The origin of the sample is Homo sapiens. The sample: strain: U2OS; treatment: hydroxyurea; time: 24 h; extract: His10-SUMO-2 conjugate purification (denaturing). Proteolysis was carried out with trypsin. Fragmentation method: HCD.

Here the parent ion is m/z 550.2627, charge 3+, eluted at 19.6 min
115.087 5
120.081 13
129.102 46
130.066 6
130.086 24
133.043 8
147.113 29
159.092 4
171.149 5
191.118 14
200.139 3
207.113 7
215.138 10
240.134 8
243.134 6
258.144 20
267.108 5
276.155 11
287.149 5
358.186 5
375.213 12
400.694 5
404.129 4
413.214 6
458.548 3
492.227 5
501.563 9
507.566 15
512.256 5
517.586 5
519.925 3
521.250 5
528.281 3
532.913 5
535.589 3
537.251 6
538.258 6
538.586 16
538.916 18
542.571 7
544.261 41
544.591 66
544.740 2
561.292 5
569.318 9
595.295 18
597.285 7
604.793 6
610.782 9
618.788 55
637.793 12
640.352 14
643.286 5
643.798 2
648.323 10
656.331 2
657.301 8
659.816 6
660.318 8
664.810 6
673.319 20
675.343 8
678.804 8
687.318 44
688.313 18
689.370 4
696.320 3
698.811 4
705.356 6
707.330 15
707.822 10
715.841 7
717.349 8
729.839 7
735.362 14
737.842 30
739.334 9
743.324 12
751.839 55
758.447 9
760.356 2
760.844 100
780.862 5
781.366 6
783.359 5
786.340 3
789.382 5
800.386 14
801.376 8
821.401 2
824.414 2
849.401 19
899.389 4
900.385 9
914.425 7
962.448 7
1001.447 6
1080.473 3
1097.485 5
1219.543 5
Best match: AFRWSSNC(cam)ARHEK, 0.99
PTMs: carbamidomethylation on C8
Formula: C70H105N25O20S
Precursor error: -1.6 ppm
Share of listed intensity explained: 58%
Bond coverage: 12 of 12
Taxon: Homo sapiens
Neutral mass: 1647.766 Da
Peak assignments:
immonium F 120.081
y1-H2O 129.102
y2-NH3^2 130.066
y1-NH3 130.086
immonium C(cam) 133.043
y1 147.113
immonium W 159.092
a2 191.118
y3^2 207.113
y2-H2O 258.144
int. HE 267.108
y2 276.155
b3-NH3 358.186
b3 375.213
y6^2 400.694
y3 413.214
y8-H2O^2 492.227
precursor-H2O^3 544.261
precursor-NH3^3 544.591
y9^2 544.740
b4 561.292
y4 569.318
b10^2 618.788
y10^2 637.793
y5 640.352
b5 648.323
b11-NH3^2 678.804
b11^2 687.318
y11-NH3^2 707.330
y11^2 715.841
b6-H2O 717.349
b6 735.362
b12-NH3^2 743.324
b12^2 751.839
y12-NH3^2 780.862
y12-NH3^2 13C 781.366
y6-NH3 783.359
y12^2 789.382
y6 800.386
a7 821.401
b7 849.401
y7 914.425
y8 1001.447
b9 1080.473
b10-NH3 1219.543